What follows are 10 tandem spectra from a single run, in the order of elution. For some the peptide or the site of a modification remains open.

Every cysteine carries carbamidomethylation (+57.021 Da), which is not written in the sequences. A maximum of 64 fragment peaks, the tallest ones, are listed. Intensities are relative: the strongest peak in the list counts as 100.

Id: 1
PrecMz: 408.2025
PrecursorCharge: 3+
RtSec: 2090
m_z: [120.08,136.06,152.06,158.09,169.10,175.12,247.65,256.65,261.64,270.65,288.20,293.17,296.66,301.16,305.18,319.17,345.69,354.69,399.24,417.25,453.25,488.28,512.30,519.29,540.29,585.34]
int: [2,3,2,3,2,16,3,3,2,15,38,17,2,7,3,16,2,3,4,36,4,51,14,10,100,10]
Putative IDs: {"SGRLS(+79.97)GPAELR": 0.99}
Matched peaks: 158.09: y1-NH3; 169.10: internal-PA; 175.12: y1; 270.65: b6-H3PO4^2+; 288.20: y2; 293.17: y5^2+; 301.16: b3; 319.17: b7-H3PO4^2+; 354.69: b8-H3PO4^2+; 399.24: y3-H2O; 417.25: y3; 488.28: y4; 519.29: y10-H3PO4^2+; 540.29: b6-H3PO4; 585.34: y5

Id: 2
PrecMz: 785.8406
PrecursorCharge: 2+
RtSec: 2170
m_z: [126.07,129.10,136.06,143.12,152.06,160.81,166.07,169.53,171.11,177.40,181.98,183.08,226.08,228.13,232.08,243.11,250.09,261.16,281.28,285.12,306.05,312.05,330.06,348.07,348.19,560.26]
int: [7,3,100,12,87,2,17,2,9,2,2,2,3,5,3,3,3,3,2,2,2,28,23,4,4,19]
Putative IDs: {"GILNQSSGSS(+79.97)PDSNK": 0.40, "GILNQSS(+79.97)GSSPDSNK": 0.15, "GILNQS(+79.97)SGSSPDSNK": 0.15, "GILNQSSGS(+79.97)SPDSNK": 0.10, "something else": 0.20}
Matched peaks for the leading candidate: 129.10: y1-H2O; 143.12: a2; 171.11: b2; 261.16: y2; 348.19: y3; 560.26: y5

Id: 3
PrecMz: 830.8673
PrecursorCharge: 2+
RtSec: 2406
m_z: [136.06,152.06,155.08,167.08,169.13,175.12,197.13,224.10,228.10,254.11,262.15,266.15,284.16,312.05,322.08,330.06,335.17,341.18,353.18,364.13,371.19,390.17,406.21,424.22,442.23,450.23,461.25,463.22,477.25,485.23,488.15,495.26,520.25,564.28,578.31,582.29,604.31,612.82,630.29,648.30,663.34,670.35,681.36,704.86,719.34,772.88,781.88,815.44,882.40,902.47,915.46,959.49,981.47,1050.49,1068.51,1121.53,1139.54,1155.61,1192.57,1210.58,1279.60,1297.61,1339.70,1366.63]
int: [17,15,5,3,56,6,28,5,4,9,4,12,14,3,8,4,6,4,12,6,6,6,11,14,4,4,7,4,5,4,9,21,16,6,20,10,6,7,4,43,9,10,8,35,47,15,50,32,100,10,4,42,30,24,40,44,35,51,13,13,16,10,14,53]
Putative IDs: {"PVSSAAS(+79.97)VYAGAGGSGSR": 0.45, "PVSS(+79.97)AASVYAGAGGSGSR": 0.30, "PVS(+79.97)SAASVYAGAGGSGSR": 0.25}
Matched peaks for the leading candidate: 169.13: a2; 175.12: y1; 197.13: b2; 262.15: y2; 266.15: b3-H2O; 284.16: b3; 353.18: b4-H2O; 371.19: b4; 406.21: y4; 424.22: b5-H2O; 442.23: b5; 463.22: y5; 495.26: b6-H2O; 520.25: y6; 582.29: b7-H3PO4; 630.29: y8-H2O; 648.30: y8; 681.36: b8-H3PO4; 719.34: y9; 781.88: p-H3PO4^2+; 882.40: y10; 915.46: b10-H3PO4; 981.47: y11; 1050.49: y12-H3PO4; 1121.53: y13-H3PO4; 1192.57: y14-H3PO4; 1279.60: y15-H3PO4; 1366.63: y16-H3PO4

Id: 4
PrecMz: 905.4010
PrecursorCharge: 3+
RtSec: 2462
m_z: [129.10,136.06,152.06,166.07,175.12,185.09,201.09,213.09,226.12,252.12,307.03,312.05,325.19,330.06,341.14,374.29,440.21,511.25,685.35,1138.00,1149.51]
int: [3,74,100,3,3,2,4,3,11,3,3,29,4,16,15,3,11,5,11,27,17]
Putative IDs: {"N(+0.98)PQVASTWNEVNSHSNAQCVSNNR": 0.85, "something else": 0.15}
Matched peaks: 175.12: y1; 185.09: a2; 213.09: b2; 325.19: internal-PQV; 341.14: b3; 440.21: b4; 511.25: b5; 1138.00: y20^2+; 1149.51: y10

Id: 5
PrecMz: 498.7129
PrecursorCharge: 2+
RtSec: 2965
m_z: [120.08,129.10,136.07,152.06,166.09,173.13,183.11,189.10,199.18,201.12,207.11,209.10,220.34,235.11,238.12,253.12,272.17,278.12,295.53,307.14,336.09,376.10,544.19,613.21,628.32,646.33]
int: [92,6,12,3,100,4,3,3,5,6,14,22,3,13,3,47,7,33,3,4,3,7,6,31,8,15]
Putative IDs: {"AHS(+79.97)PASLSF": 0.99}
Matched peaks: 120.08: immonium F; 166.09: y1; 173.13: internal-SL-CO; 183.11: internal-SL-H2O; 201.12: internal-SL; 209.10: b2; 235.11: y2-H2O; 253.12: y2; 278.12: b3-H3PO4; 336.09: internal-S(+79.97)PA; 376.10: b3; 544.19: b5; 613.21: b6-H2O; 646.33: b7-H3PO4

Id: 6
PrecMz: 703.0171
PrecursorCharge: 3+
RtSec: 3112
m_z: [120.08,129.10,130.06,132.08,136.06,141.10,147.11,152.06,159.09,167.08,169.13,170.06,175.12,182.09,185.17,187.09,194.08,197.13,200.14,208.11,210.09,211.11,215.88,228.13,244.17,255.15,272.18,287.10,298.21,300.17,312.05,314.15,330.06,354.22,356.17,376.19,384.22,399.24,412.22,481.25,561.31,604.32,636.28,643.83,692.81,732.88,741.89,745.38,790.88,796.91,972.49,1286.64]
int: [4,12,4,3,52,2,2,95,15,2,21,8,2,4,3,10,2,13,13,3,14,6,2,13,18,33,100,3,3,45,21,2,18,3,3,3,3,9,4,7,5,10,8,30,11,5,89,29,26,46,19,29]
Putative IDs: {"WIVQPVSGAVYDRPGAS(+79.97)PK": 0.99}
Matched peaks: 129.10: y1-H2O; 147.11: y1; 159.09: immonium W; 169.13: internal-PV-CO; 197.13: internal-PV; 228.13: internal-VQ; 244.17: y2; 272.18: a2; 300.17: b2; 384.22: y4-H3PO4; 399.24: b3; 412.22: internal-QPVS; 636.28: y6; 643.83: y13-H3PO4^2+; 692.81: y13^2+; 741.89: y15-H3PO4^2+; 790.88: y15^2+; 972.49: y9-H3PO4; 1286.64: y13-H3PO4

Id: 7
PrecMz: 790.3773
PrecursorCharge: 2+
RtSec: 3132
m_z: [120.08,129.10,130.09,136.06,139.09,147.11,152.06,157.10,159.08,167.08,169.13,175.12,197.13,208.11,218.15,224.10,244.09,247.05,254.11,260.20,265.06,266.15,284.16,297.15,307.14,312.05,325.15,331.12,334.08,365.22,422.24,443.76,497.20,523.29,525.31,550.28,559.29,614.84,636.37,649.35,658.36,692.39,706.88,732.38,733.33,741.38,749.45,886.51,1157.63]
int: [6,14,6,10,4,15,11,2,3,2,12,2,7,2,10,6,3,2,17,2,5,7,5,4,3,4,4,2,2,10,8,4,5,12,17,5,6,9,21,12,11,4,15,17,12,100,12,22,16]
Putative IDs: {"S(+79.97)PSAGDVHILTGFAK": 0.98}
Matched peaks: 120.08: immonium F; 129.10: y1-H2O; 130.09: y1-NH3; 147.11: y1; 167.08: b2-H3PO4; 218.15: y2; 244.09: internal-AGD; 247.05: b2-H2O; 254.11: b3-H3PO4; 265.06: b2; 325.15: b4-H3PO4; 331.12: internal-SAGD; 334.08: b3-H2O; 365.22: y3; 422.24: y4; 443.76: y8^2+; 497.20: b6-H3PO4; 523.29: y5; 559.29: b12-H3PO4^2+; 614.84: y12^2+; 636.37: y6; 649.35: y13-H2O^2+; 658.36: y13^2+; 706.88: y14^2+; 733.33: b8-H3PO4; 741.38: p-H3PO4^2+; 749.45: y7; 886.51: y8; 1157.63: y11

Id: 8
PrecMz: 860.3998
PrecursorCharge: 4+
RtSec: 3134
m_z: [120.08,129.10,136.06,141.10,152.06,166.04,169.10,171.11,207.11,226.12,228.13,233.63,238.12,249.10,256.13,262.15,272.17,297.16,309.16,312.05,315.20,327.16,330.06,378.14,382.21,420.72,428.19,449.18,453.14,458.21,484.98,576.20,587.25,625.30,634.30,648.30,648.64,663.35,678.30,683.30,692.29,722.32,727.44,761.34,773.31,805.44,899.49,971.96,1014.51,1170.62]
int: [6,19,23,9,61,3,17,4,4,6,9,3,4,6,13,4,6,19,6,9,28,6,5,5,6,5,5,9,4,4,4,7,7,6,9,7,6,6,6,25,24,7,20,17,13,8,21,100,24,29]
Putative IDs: {"T(+79.97)PSSPSKSPASFEIPASAMEAN(+0.98)GVDGDGLNKPAK": 0.60, "something else": 0.40}
Matched peaks: 120.08: immonium F; 129.10: y1-H2O; 141.10: internal-PA-CO; 169.10: internal-PA; 171.11: internal-GL; 228.13: internal-LN; 238.12: internal-SPA-H2O; 256.13: internal-SPA; 315.20: y3; 327.16: internal-PASA; 458.21: internal-PASAM; 587.25: internal-PASAME; 692.29: b13^2+; 727.44: y7; 899.49: y9; 971.96: y20^2+; 1014.51: y10; 1170.62: y12

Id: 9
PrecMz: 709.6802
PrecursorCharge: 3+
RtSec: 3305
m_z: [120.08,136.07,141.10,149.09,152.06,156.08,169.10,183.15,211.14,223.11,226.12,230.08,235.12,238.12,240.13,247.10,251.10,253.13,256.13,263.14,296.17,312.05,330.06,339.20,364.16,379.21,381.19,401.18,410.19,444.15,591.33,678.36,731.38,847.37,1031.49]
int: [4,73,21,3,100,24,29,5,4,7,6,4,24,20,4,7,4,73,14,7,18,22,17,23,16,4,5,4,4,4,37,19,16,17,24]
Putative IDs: {"T(+79.97)SSIHQLIAPASYSPIQPH": 0.35, "TS(+79.97)SIHQLIAPASYSPIQPH": 0.30, "TSS(+79.97)IHQLIAPASYSPIQPH": 0.25}
Matched peaks for the leading candidate: 156.08: y1; 235.12: y2-H2O; 238.12: internal-PAS-H2O; 240.13: internal-APA; 253.13: y2; 256.13: internal-PAS; 296.17: y5^2+; 339.20: internal-PIQ; 364.16: y3-NH3; 379.21: internal-IHQ; 381.19: y3; 591.33: y5; 678.36: y6; 847.37: b7; 1031.49: b9

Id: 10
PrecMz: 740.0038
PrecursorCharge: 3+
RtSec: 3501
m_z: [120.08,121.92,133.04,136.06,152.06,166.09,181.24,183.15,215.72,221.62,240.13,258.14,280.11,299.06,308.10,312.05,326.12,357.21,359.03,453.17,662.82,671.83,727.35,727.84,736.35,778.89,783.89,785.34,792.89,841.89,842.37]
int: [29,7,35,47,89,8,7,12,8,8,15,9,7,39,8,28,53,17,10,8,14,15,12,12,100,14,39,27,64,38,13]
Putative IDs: {"GTS(+79.97)RPPEAVAAGHEELPLCF": 0.55, "GT(+79.97)SRPPEAVAAGHEELPLCF": 0.30, "something else": 0.15}
Matched peaks for the leading candidate: 120.08: immonium F; 133.04: immonium C(cam); 166.09: y1; 326.12: y2; 662.82: y12-H2O^2+; 671.83: y12^2+; 736.35: b15-H3PO4^2+; 785.34: b15^2+; 792.89: b16-H3PO4^2+; 841.89: b16^2+

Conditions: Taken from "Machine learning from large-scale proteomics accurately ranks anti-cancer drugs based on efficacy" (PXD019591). The sample was sourced from Homo sapiens. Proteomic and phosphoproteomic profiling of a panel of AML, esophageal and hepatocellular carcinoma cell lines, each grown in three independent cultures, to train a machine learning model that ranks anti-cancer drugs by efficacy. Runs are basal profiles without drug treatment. Recorded for this sample: material: cancer cell line. Digestion enzyme: trypsin. The mass spectrometer used for acquisition was Q Exactive Plus.